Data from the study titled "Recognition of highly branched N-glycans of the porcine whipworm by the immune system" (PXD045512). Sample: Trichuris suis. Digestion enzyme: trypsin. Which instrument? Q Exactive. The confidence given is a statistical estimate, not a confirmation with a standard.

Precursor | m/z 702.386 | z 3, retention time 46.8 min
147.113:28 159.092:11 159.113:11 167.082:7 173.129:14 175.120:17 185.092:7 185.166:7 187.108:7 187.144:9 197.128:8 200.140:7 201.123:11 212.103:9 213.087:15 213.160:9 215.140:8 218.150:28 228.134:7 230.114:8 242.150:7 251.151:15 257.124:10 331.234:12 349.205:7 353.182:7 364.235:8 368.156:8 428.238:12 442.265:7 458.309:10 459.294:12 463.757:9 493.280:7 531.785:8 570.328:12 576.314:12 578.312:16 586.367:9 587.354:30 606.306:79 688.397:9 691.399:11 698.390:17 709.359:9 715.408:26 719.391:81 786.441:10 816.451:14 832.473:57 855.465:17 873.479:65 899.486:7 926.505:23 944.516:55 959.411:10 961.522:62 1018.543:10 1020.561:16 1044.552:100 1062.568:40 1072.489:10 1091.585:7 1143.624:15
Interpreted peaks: 147.11 y1, 218.15 y2, 331.23 y3, 459.29 y4, 587.35 y5, 715.41 y6, 816.45 y7, 873.48 y8, 944.52 y9, 606.31 b5, 719.39 b6, 832.47 b7, 961.52 b8, 1062.57 b9, 531.79 b9²⁺, 200.14 y2-H2O, 201.12 y2-NH3, 442.27 y4-NH3, 570.33 y5-NH3, 698.39 y6-NH3, 855.47 y8-H2O, 428.24 y8-H2O²⁺, 926.51 y9-H2O, 463.76 y9-H2O²⁺, 1044.55 b9-H2O, 1143.62 b10-H2O, 578.31 a5, 691.40 a6, 212.10 internal TQ-H2O, 228.13 internal VAG, 230.11 internal TQ, 242.15 internal QL, 251.15 internal IH, 257.12 internal QQ, 364.24 internal LIH, 493.28 internal HLLE
Ranking: {"(pyro)-QMLIHLLETVAGTQQQLAK": "99%"}
Chemical formula: C93H157N25O28S; Share of listed intensity explained: 77%; Protein match: PX domain-containing protein (M513_05880, A0A085M7H4); Position in protein: 571-589; Observed mass: 2104.136 Da